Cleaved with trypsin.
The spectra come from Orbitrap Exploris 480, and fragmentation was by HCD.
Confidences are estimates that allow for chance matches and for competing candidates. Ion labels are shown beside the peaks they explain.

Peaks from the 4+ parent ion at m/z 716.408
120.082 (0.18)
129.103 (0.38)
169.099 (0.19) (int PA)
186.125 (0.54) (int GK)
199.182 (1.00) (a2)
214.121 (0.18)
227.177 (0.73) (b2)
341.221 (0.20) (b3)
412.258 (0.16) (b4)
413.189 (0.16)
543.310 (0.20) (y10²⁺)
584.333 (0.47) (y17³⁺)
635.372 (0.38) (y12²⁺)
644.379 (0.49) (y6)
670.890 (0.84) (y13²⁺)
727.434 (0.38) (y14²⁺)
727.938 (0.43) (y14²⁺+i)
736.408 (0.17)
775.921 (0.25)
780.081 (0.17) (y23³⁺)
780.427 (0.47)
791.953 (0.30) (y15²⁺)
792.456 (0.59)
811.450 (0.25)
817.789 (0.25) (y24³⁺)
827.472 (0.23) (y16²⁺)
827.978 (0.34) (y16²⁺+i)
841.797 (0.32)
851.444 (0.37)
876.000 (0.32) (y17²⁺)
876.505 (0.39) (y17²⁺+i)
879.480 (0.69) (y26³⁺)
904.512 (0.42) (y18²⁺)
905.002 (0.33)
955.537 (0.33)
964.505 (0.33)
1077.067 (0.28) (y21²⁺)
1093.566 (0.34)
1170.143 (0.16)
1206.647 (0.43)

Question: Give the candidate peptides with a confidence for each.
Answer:
  LLNALGKDETGPAELAAIIGRDPSLTAR | 90%